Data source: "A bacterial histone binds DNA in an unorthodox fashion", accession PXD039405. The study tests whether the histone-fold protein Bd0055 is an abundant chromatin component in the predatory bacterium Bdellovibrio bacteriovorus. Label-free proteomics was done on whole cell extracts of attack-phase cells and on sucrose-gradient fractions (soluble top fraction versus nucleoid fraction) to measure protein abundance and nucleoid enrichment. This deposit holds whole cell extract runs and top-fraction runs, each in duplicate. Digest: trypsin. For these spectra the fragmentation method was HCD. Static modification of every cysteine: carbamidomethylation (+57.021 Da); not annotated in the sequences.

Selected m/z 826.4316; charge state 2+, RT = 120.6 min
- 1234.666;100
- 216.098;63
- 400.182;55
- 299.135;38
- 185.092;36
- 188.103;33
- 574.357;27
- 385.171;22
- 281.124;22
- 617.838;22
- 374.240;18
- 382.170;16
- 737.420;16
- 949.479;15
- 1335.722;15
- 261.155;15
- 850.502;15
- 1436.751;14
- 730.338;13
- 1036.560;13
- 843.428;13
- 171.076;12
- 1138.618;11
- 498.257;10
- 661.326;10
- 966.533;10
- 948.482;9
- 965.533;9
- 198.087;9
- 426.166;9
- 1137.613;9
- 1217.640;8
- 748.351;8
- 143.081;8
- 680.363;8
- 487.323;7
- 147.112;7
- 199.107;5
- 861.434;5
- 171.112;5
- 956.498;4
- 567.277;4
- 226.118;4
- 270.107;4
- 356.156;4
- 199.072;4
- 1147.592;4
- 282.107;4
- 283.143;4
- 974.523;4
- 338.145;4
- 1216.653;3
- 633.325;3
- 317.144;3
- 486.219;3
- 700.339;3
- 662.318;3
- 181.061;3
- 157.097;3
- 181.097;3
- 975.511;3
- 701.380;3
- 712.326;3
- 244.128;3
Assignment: NTTTPTADLYSILNK
Estimated confidence: 0.99
Alternative assignments: none
Mods: none; Calculated mass: 1650.8465 Da; From protein: Fibrinogen C-terminal domain-containing protein (B9G79_06395, A0A1Z3N6X0); Protein positions: 145-159; Species: Bdellovibrio bacteriovorus
Assignments: y11 at 1234.666, b2 at 216.098, b4-H2O at 400.182, b3-H2O at 299.135, a2 at 188.103, y5 at 574.357, int PTAD at 385.171, y11++ at 617.838, y3 at 374.240, y6 at 737.420, y12 at 1335.722, y2 at 261.155, y7 at 850.502, y13 at 1436.751, y9 at 1036.560, y10 isotope at 1138.618, int PTADL at 498.257, y8 isotope at 966.533, y8 at 965.533, b2-H2O at 198.087, y10 at 1137.613, y11-NH3 at 1217.640, y4 at 487.323, y1 at 147.112, int TP at 199.107, int TP-CO at 171.112, b2-NH3 at 199.072, y11-H2O at 1216.653, b3 at 317.144, int TP-H2O at 181.097, y2-NH3 at 244.128